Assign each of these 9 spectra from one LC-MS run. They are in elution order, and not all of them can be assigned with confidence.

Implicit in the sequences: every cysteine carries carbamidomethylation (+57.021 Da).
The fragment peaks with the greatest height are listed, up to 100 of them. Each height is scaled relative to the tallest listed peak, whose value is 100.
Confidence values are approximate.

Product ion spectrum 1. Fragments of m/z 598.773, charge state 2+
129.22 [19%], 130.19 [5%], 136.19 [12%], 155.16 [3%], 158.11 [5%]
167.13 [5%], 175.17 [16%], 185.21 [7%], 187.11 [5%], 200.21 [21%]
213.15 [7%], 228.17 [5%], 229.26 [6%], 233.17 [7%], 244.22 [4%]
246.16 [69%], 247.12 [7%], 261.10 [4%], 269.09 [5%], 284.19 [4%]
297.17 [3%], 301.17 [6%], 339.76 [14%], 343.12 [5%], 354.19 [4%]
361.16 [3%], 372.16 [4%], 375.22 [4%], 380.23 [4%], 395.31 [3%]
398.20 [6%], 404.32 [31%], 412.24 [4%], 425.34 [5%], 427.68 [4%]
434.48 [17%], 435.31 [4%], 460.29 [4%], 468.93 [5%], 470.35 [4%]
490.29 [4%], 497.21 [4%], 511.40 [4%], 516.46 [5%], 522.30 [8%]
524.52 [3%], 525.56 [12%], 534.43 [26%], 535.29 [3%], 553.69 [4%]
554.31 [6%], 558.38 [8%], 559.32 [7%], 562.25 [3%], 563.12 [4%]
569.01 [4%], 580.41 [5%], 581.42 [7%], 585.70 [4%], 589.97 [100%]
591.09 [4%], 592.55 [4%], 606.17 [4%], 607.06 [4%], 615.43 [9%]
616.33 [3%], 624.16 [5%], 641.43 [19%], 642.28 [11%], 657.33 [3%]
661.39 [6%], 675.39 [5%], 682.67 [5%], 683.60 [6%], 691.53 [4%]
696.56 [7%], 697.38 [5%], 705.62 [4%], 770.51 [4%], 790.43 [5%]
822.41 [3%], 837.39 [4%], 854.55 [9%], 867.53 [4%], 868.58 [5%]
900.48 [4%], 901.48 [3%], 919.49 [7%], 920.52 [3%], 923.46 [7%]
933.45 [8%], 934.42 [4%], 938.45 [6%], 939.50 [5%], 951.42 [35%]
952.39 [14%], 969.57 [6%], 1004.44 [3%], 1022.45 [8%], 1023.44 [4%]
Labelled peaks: y(1) +R (175.17); y(2) +A (246.16); y(3) +E (375.22); y(4) +F (522.30); y(5)^2 +R (339.76); y(6)^2 +E (404.32); y(8)^2 +ME (534.43); b(2) +EM (261.10); b(5) +EER (675.39); b(6) +F (822.41); b(7) +E (951.42); b(8) +A (1022.45); y(1)-NH3 (158.11); y(2)-H2O (228.17); y(5)-NH3 (661.39); y(6)-NH3 (790.43); y(7)-NH3 (919.49); b(3)-H2O (372.16); b(5)-H2O (657.33); b(7)-H2O (933.45); b(8)-H2O (1004.44); a(2) (233.17); p-H2O^2 (589.97); y(7)-NH3+i (920.52); b(7)+i (952.39); b(8)+i (1023.44)
First choice: EMEERFEAR
ID confidence: 99%
Matched intensity: 48% | Species: Methylorubrum extorquens | Order taken from the database: none

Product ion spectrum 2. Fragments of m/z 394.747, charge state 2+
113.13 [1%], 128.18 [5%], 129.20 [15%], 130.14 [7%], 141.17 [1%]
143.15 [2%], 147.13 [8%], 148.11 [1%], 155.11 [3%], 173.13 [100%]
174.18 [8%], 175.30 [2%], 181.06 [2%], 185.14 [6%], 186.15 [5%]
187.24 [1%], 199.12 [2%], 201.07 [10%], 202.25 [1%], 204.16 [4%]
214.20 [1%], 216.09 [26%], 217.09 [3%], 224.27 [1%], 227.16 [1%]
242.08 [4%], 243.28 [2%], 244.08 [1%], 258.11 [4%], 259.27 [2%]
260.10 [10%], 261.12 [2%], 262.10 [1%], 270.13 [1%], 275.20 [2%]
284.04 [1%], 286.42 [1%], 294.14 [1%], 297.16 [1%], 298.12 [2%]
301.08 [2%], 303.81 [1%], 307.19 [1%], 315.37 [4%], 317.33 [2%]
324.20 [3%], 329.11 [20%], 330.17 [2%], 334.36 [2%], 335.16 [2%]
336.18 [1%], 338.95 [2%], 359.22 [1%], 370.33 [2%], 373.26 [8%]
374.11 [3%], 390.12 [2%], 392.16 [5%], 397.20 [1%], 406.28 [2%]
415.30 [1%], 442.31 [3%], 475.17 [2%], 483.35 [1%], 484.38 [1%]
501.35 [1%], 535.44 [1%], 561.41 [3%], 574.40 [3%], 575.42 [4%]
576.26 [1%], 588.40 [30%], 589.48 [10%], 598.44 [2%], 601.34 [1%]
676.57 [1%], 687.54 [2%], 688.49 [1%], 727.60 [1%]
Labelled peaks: y(1) +K (147.13); y(3) +IL (373.26); y(5) +SQ (588.40); y(6) +V (687.54); b(2) +TV (201.07); y(1)-H2O (129.20); a(2) (173.13); a(3) or y(2) (260.10); y(5)+i (589.48)
First choice: TVSQILK
ID confidence: 95%
Matched intensity: 50% | Species: Methylorubrum extorquens | Order taken from the database: S3-Q4

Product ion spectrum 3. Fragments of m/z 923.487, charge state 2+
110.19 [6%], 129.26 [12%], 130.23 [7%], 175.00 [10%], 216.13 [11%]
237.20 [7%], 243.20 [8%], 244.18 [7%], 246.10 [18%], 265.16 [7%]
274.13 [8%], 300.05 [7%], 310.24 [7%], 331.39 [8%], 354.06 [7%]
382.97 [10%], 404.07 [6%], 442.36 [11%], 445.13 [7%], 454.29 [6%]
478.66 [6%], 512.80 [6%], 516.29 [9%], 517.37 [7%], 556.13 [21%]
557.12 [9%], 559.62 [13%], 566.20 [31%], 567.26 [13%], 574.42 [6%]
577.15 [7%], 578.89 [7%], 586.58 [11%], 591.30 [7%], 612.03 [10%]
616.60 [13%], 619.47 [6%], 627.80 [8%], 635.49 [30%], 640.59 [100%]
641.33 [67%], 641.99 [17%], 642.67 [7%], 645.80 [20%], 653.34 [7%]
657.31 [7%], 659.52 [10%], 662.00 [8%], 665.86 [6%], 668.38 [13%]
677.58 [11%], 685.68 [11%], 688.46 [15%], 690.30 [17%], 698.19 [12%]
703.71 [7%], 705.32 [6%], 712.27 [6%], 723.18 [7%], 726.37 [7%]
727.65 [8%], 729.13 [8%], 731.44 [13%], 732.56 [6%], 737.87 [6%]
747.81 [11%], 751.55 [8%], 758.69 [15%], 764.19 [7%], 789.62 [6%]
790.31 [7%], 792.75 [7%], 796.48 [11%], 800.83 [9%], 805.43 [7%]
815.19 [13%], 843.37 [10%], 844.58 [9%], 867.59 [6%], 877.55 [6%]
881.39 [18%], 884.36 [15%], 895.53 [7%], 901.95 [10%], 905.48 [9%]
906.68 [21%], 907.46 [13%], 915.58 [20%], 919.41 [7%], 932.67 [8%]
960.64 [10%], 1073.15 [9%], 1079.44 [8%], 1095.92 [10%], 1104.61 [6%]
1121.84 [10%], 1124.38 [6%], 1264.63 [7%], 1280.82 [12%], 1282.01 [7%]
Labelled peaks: no assignments
First choice: no peptide assigned

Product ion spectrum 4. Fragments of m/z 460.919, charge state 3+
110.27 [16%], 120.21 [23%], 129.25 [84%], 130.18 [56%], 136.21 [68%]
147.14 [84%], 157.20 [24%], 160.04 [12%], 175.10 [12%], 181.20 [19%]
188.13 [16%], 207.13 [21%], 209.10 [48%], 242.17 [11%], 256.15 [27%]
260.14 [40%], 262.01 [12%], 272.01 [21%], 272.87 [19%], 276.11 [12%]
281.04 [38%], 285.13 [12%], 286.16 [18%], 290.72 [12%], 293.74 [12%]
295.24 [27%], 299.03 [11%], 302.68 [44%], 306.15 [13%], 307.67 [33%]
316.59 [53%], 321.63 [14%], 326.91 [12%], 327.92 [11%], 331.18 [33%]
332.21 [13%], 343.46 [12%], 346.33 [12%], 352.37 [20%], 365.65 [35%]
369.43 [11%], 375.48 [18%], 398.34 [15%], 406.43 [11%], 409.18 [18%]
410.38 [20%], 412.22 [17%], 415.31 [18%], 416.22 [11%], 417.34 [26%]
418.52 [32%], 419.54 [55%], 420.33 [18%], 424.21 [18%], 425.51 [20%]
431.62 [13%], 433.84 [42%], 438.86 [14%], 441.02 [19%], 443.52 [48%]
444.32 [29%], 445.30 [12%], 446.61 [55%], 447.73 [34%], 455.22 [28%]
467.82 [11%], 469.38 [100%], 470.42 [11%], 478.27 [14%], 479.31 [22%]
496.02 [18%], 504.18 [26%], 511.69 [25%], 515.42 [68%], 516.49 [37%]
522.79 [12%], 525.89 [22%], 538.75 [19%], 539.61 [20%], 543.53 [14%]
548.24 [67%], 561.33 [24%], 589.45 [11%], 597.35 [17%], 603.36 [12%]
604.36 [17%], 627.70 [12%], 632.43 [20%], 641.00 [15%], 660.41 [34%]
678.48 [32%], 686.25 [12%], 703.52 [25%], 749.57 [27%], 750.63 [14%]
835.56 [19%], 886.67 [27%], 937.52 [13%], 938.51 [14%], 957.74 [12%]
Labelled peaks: no assignments
First choice: no confident match

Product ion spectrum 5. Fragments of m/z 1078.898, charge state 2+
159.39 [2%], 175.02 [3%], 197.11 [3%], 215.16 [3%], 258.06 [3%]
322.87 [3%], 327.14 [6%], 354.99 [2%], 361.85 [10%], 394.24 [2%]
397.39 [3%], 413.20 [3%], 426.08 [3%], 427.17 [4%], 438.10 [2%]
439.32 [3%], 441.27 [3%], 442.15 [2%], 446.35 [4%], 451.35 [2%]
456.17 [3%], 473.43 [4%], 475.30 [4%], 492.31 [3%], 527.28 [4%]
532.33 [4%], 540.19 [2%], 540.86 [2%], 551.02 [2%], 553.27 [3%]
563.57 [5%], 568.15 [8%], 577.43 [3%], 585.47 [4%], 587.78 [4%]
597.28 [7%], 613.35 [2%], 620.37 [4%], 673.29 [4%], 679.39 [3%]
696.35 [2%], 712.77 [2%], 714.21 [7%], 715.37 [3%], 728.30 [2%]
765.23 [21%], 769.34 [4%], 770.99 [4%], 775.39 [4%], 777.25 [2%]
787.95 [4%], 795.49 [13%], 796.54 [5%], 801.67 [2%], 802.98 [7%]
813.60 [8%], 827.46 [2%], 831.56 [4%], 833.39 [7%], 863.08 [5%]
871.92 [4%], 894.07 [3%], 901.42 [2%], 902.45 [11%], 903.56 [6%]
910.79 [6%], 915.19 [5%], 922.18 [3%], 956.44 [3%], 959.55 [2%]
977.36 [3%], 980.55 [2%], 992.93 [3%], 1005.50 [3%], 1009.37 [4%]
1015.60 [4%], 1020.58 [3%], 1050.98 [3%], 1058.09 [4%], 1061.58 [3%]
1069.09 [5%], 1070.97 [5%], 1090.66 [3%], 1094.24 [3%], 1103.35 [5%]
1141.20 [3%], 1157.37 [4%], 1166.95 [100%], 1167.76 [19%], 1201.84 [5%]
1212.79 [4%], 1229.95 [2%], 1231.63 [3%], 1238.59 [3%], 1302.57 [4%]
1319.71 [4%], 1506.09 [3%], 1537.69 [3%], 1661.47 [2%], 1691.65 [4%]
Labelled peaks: no assignments
First choice: none found

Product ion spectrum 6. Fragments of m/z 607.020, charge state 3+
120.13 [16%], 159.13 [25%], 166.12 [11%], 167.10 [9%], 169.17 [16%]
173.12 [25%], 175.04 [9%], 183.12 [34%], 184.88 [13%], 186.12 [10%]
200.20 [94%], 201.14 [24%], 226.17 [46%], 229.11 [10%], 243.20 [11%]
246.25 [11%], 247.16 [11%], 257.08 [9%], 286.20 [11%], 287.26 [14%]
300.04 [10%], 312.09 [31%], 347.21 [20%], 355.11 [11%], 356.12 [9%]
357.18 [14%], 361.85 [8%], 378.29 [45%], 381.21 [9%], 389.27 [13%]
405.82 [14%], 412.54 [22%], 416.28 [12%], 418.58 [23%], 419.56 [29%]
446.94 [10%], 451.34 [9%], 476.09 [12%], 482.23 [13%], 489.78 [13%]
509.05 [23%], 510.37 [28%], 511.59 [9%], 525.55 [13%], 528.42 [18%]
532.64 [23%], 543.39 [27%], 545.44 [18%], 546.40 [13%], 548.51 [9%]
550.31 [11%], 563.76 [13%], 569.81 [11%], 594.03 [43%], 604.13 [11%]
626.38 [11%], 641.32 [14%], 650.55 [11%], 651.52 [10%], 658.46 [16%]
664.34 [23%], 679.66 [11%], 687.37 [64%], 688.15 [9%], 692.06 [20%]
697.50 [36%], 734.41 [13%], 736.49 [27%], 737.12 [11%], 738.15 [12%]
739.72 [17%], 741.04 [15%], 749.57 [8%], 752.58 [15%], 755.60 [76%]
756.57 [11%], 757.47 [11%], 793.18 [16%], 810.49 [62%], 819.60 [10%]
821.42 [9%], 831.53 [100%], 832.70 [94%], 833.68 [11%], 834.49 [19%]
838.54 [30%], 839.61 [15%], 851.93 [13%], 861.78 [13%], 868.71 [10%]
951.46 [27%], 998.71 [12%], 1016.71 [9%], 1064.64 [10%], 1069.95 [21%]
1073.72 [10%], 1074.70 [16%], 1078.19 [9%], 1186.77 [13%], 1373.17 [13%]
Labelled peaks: y(2) +VK (246.25); y(5) +VAE (545.44); y(6) +L (658.46); y(7) +P (755.60); y(7)^2 (378.29); y(8) +I (868.71); b(8) (838.54); b(9) +L (951.46); b(10) +I (1064.64); b(13)^2 +PLV (687.37); b(5)-H2O or y(14)^3 (510.37); b(5) or y(5)-NH3 (528.42); y(7)+i (756.57); b(8)+i (839.61)
First choice: YGAHVPNVLIPLVAEVK
ID confidence: 90%
Matched intensity: 19% | Order taken from the database: Y1-V8, A14-E15, V16-K17

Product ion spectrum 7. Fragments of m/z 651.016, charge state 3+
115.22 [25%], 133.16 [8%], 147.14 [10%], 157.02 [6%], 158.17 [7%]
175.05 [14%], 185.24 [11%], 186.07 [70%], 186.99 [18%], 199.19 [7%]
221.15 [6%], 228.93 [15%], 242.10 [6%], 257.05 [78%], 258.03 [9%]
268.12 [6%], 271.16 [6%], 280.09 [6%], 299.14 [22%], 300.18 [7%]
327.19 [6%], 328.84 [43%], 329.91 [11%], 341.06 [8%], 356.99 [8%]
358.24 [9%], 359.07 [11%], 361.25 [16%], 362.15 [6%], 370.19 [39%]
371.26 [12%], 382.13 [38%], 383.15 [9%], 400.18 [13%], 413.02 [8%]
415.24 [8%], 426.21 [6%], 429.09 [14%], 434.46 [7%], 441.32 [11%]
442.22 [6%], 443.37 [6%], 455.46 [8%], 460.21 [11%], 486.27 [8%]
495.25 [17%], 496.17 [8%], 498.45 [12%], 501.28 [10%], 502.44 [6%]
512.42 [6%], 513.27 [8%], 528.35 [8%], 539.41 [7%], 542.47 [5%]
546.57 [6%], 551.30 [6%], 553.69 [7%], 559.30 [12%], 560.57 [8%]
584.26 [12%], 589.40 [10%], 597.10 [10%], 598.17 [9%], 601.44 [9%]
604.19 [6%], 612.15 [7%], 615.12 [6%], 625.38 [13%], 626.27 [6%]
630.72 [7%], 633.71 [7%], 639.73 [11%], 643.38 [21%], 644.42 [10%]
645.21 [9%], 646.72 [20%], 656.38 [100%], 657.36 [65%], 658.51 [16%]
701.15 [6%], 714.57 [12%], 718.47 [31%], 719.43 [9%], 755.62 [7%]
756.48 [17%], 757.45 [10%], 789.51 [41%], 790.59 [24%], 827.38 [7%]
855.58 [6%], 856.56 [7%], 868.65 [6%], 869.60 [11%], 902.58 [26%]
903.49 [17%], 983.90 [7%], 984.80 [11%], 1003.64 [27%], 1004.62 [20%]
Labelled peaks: no assignments
First choice: no reliable match

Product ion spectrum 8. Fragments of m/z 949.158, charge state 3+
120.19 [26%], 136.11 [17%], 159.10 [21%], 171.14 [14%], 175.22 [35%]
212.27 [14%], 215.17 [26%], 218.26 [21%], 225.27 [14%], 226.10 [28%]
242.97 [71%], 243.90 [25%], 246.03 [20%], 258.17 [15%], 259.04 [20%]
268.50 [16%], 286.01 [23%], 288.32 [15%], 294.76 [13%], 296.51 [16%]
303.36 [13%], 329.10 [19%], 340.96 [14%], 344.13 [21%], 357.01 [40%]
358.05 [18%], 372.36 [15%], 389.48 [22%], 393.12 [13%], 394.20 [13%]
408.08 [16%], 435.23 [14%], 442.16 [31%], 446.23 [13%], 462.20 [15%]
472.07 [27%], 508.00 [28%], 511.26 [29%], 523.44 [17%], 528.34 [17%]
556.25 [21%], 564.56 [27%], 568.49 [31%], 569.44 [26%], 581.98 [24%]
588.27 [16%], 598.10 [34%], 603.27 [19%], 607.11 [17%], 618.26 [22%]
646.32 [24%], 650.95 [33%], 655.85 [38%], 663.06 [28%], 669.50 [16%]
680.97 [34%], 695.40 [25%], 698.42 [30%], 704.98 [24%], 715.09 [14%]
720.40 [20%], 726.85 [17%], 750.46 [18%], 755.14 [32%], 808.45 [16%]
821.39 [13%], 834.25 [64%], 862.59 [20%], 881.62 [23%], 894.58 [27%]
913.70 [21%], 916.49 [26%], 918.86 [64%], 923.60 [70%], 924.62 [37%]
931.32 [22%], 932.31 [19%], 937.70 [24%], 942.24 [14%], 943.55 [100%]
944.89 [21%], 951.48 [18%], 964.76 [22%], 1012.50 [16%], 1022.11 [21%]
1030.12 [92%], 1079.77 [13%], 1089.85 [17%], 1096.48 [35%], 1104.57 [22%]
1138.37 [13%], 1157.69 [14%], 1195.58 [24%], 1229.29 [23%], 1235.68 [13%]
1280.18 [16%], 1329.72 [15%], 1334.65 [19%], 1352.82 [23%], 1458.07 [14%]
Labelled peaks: no assignments
First choice: no reliable match

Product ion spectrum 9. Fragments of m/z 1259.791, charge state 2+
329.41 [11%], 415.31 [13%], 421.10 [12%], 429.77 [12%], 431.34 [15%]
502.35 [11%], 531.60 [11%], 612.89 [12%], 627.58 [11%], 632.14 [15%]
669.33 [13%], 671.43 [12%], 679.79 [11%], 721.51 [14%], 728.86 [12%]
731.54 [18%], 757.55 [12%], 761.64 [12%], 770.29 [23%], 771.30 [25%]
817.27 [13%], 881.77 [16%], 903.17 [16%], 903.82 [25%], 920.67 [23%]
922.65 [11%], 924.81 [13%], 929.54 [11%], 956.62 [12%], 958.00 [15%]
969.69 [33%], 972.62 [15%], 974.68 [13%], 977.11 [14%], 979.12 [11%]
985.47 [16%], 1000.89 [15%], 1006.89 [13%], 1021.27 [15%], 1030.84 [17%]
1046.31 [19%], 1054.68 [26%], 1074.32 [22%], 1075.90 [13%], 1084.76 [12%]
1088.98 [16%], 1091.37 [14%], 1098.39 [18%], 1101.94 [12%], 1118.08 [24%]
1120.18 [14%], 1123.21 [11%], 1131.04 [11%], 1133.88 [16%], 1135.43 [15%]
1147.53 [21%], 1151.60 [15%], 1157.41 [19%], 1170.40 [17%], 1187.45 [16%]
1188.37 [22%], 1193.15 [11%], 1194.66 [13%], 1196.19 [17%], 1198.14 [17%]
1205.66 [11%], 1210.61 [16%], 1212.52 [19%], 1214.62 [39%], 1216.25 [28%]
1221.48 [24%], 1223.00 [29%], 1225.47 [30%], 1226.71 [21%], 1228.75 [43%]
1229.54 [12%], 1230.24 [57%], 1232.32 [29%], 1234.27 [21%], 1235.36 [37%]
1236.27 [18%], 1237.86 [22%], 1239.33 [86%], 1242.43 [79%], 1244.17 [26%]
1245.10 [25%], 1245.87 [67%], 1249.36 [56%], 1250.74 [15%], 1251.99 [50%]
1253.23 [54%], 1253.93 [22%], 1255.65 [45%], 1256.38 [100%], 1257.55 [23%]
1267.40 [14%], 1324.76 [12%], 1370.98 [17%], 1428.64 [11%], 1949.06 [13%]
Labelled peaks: no assignments
First choice: unknown

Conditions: This one is from Methylorubrum extorquens PA1. Conditions of this sample: strain: PA1; material: bacterial cells. Cleavage enzyme: trypsin. These are HCD spectra acquired on Orbitrap Fusion. MS2 resolution: low (0.5 m/z tolerance).